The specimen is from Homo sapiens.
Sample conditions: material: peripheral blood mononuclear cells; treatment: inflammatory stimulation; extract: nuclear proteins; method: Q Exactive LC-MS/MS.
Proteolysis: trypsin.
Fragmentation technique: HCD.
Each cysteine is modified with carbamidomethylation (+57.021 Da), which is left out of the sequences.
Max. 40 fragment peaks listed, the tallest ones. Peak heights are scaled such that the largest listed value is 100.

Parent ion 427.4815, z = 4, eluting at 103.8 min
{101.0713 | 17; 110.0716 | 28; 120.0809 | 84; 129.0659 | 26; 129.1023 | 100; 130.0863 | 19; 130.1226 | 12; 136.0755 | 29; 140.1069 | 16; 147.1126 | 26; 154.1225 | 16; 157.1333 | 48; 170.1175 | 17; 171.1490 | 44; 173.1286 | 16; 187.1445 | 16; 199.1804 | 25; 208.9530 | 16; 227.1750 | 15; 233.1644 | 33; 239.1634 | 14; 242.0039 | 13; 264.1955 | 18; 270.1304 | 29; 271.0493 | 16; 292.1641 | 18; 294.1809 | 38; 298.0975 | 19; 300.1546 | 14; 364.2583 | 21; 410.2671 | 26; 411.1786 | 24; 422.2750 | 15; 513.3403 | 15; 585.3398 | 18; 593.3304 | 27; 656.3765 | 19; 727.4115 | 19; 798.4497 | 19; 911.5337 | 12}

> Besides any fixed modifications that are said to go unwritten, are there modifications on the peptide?
Nope.

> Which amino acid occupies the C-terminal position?
That is lysine (K).

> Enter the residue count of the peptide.
Length: 16 residues.

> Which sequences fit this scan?
1. AGGSLCHILAAAYKFK (high, 99%)

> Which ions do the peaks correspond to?
101.0713: a_2, 110.0716: imm H, 120.0809: imm F, 129.0659: b_2, 129.1023: y_1-H2O, 130.0863: y_1-NH3, 136.0755: imm Y, 147.1126: y_1, 294.1809: y_2, 411.1786: internal LCH, 422.2750: y_3, 585.3398: y_4, 656.3765: y_5, 727.4115: y_6, 798.4497: y_7, 911.5337: y_8

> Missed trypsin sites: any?
Uncut after K14; total 1.

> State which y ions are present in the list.
y1, y2, y3, y4, y5, y6, y7 and y8.

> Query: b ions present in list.
b2.

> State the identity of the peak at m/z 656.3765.
Peak at m/z 656.3765, assigned y_5: the last 5 residues (AYKFK), charge 1+.